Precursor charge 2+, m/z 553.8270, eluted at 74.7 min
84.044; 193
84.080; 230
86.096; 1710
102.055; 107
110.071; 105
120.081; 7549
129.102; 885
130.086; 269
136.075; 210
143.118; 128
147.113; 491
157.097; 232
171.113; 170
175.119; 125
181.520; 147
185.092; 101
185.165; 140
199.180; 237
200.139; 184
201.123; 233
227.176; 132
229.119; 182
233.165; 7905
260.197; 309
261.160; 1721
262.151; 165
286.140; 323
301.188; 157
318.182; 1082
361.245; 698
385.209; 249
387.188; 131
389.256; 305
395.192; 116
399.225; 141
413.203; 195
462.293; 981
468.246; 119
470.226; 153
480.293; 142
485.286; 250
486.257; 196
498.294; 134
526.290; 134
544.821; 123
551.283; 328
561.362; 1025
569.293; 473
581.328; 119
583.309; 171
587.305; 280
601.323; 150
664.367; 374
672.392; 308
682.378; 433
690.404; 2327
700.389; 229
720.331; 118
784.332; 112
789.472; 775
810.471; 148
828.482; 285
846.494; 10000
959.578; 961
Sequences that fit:
* FLGVEVTTLK (99%)
PTMs: none
Elemental formula: C52H87N11O15
Calculated mass: 1105.6383 Da
Precursor error: +1.0 ppm
Share of listed intensity explained: 87%
Bond coverage: 9 of 9
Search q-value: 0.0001
From protein: ADP,ATP carrier protein (KIW84_058264, A0A9D5AM61)
Residues: 99-108
Order not shown by the fragments: none
Peaks accounted for: 846.49 y8, 233.17 a2, 120.08 Imm-F, 690.40 y6, 261.16 b2, 86.10 Imm-L/I, 318.18 b3, 561.36 y5, 462.29 y4, 959.58 y9, 129.10 y1-H2O, 789.47 y7, 361.25 y3, 147.11 y1, 286.14 internal GVE, 260.20 y2, 672.39 y6-H2O, 828.48 y8-H2O, 130.09 y1-NH3, 385.21 internal GVEV, 201.12 internal VT, 157.10 internal GV, 84.08 Imm-K-NH3, 84.04 Imm-E-H2O, 229.12 internal VE, 171.11 internal LG, 480.29 y9++, 399.23 internal LGVE, 143.12 internal LG-CO, 544.82 precursor-H2O++, 102.06 Imm-E

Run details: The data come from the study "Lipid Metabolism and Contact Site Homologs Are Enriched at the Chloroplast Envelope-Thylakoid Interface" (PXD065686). Derived from Lathyrus oleraceus. Sample details: material: chloroplast membrane fraction; extract: sucrose gradient membrane fraction, in-gel tryptic digest. The peptides come from proteins digested with trypsin. MS instrument: Orbitrap Eclipse.